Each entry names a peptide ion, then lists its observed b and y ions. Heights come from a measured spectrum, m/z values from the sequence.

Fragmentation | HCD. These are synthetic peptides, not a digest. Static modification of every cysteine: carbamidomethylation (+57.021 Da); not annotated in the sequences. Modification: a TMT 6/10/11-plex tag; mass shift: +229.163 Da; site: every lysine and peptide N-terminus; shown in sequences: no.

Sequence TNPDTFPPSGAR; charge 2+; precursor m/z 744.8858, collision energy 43
175.119	95	y1
246.156	8	y2
292.661	1	y6²⁺
303.178	17	y3
331.218	85	b1
390.210	8	y4
445.261	90	b2
487.262	26	y5
542.314	10	b3
584.315	100	y6
657.341	93	b4
731.383	24	y7
758.388	49	b5
832.431	81	y8
905.457	21	b6
947.458	6	y9
1044.511	24	y10
1158.554	10	y11
1314.653	4	b11

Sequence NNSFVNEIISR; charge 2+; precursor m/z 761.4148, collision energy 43
175.119	91	y1
262.151	29	y2
344.213	40	b1
375.235	21	y3
458.256	26	b2
488.319	45	y4
545.288	62	b3
617.362	9	y5
692.357	100	b4
731.405	17	y6
791.425	53	b5
830.473	14	y7
905.468	54	b6
977.541	10	y8
1034.510	51	b7
1064.573	15	y9
1147.594	8	b8
1178.616	10	y10

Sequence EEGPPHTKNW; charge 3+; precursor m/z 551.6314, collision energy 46
359.213	9	b1
488.255	20	b2
545.277	100	b3
642.330	5	b4
676.398	4	y3
777.446	5	y4
914.505	1	y5
1011.557	1	y6

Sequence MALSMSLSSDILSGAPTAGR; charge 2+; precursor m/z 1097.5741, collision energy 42
175.119	32	y1
232.140	6	y2
303.178	12	y3
361.211	100	b1
432.248	86	b2
501.278	23	y5
545.332	42	b3
572.315	7	y6
629.337	14	y7
632.364	41	b4
716.369	9	y8
763.404	17	b5
829.453	8	y9
850.436	20	b6
942.537	48	y10
963.520	4	b7
1057.564	5	y11
1231.628	5	y13
1252.611	15	b10
1649.816	4	y17

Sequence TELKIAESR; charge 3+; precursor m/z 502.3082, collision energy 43
175.119	38	y1
262.151	100	y2
331.218	9	b1
391.194	4	y3
460.260	24	b2
462.231	9	y4
465.805	52	b4²⁺
522.347	20	b5²⁺
523.332	8	y7²⁺
557.865	18	b6²⁺
573.345	9	b3
575.315	7	y5
587.853	5	y8²⁺
622.387	13	b7²⁺
665.903	9	b8²⁺
932.573	1	y6

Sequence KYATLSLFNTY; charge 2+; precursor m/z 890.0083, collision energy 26
182.081	2	y1
283.129	10	y2
397.172	5	y3
518.334	12	b5²⁺
544.240	4	y4
561.850	36	b6²⁺
587.428	5	b1
618.392	60	b7²⁺
657.324	1	y5
691.926	70	b8²⁺
744.356	1	y6
748.948	100	b9²⁺
750.491	3	b2
799.471	72	b10²⁺
821.529	6	b3
922.576	7	b4
1035.660	12	b5
1122.692	13	b6
1235.776	16	b7
1382.845	16	b8
1496.888	5	b9

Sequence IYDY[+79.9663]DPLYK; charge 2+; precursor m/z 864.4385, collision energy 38
343.254	45	b1
376.276	48	y1
506.318	15	b2
539.339	36	y2
621.345	40	b3
652.423	5	y3
749.476	100	y4
979.401	54	b5
1076.454	2	b6
1107.532	5	y6
1189.538	5	b7
1222.559	3	y7
1352.601	3	b8
1385.623	6	y8

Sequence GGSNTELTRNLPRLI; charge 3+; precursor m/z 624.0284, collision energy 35
132.102	17	y1
245.186	17	y2
287.192	7	b1
344.213	7	b2
431.245	17	b3
491.811	14	y8²⁺
498.340	62	y4
545.288	55	b4
548.353	55	y9²⁺
573.309	28	b9²⁺
611.424	21	y5
630.331	55	b10²⁺
646.336	45	b5
686.873	52	b11²⁺
725.467	41	y6
775.378	100	b6
792.447	31	y14²⁺
888.462	17	b7

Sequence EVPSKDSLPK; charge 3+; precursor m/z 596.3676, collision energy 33
237.168	1	y2²⁺
359.213	30	b1
376.276	7	y1
458.281	39	b2
473.328	62	y2
500.316	10	b5²⁺
557.829	100	b6²⁺
573.368	6	y6²⁺
601.345	24	b7²⁺
616.884	4	y7²⁺
657.887	54	b8²⁺
665.411	79	y8²⁺
673.445	36	y4
706.414	3	b9²⁺
714.945	24	y9²⁺
788.472	7	y5
1314.767	3	b8